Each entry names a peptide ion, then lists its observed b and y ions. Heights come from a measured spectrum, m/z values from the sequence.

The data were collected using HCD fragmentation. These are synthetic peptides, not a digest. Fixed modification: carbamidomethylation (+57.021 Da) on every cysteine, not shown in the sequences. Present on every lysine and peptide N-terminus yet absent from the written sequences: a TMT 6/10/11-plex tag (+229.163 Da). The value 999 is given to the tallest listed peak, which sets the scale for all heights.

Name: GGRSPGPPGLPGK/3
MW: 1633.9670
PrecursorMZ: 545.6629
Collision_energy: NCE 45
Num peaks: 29
250.661 220 b3^2+
265.679 110 y3^2+
287.192 30 b1
294.177 50 b4^2+
344.213 50 b2
371.214 80 b6^2+
376.276 230 y1
399.258 10 y6^2+
419.740 110 b7^2+
433.297 350 y2
447.784 50 y7^2+
468.267 50 b8^2+
496.777 190 b9^2+
500.314 80 b3
530.350 999 y3
553.319 60 b10^2+
587.346 30 b4
601.846 10 b11^2+
643.434 60 y4
684.399 20 b5
700.456 80 y5
741.421 110 b6
797.508 180 y6
894.561 50 y7
935.526 20 b8
951.582 20 y8
992.547 120 b9
1048.635 30 y9
1105.632 40 b10

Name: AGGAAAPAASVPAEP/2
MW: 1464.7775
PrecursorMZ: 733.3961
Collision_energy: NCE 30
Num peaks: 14
116.071 73 y1
245.113 49 y2
301.207 24 b1
316.150 49 y3
413.203 743 y4
486.287 49 b4
512.271 37 y5
557.324 158 b5
628.362 999 b6
725.414 73 b7
796.451 134 b8
867.489 171 b9
954.521 451 b10
1053.589 828 b11

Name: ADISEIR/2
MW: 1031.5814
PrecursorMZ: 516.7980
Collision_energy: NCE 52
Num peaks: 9
175.119 579 y1
288.203 270 y2
301.207 140 b1
416.234 999 b2
417.246 120 y3
504.278 20 y4
529.318 140 b3
616.350 80 b4
617.362 60 y5

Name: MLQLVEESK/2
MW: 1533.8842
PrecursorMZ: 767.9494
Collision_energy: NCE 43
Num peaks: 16
361.211 999 b1
376.276 240 y1
463.308 360 y2
474.295 549 b2
592.350 210 y3
602.353 849 b3
715.437 380 b4
721.393 230 y4
814.506 160 b5
820.461 170 y5
933.545 110 y6
943.548 110 b6
1061.604 50 y7
1072.591 50 b7
1159.623 20 b8
1174.688 50 y8

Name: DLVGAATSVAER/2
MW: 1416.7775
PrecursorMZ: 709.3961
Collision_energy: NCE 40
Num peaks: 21
175.119 739 y1
304.162 70 y2
345.197 999 b1
375.199 60 y3
458.281 539 b2
474.267 40 y4
557.350 250 b3
561.299 80 y5
614.371 230 b4
662.347 40 y6
685.408 360 b5
733.384 60 y7
756.445 210 b6
804.421 70 y8
857.493 100 b7
861.442 280 y9
944.525 80 b8
960.511 210 y10
1043.593 40 b9
1073.595 310 y11
1243.673 70 b11

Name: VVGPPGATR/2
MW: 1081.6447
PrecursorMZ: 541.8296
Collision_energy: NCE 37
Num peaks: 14
175.119 370 y1
276.167 30 y2
329.239 609 b1
347.204 20 y3
428.307 310 b2
485.328 629 b3
501.278 60 y5
582.381 50 b4
598.331 250 y6
655.352 539 y7
736.456 280 b6
754.421 999 y8
807.493 260 b7
908.540 170 b8

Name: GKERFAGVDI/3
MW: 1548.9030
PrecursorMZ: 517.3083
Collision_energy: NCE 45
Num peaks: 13
132.102 938 y1
247.129 878 y2
287.192 121 b1
322.728 333 b2^2+
346.197 91 y3
387.250 878 b3^2+
465.300 272 b4^2+
574.353 545 b6^2+
602.864 999 b7^2+
652.398 151 b8^2+
709.911 182 b9^2+
773.492 61 b3
777.425 121 y7

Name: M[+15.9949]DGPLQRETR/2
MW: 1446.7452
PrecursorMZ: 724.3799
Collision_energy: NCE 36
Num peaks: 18
175.119 190 y1
276.167 490 y2
377.206 30 b1
405.209 50 y3
450.257 30 y7^2+
478.767 999 y8^2+
492.233 290 b2
536.281 50 y9^2+
549.254 40 b3
561.310 20 y4
637.324 20 b9^2+
689.369 20 y5
759.391 20 b5
899.506 20 y7
956.527 639 y8
1071.554 50 y9
1172.593 50 b8
1273.641 30 b9

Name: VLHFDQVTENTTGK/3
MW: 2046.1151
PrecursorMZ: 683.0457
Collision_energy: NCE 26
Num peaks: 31
267.676 10 y3^2+
290.194 60 b3^2+
329.239 30 b1
363.729 40 b4^2+
375.221 10 y5^2+
376.276 80 y1
421.242 290 b5^2+
433.297 480 y2
442.323 70 b2
485.271 999 b6^2+
490.267 20 y7^2+
534.345 619 y3
534.806 649 b7^2+
579.382 140 b3
585.329 200 b8^2+
635.393 310 y4
649.851 280 b9^2+
706.872 230 b10^2+
726.450 50 b4
734.878 20 y11^2+
749.435 360 y5
757.396 110 b11^2+
807.920 10 b12^2+
841.477 100 b5
878.478 180 y6
969.536 60 b6
979.526 260 y7
1068.604 80 b7
1078.594 40 y8
1169.652 20 b8
1298.694 20 b9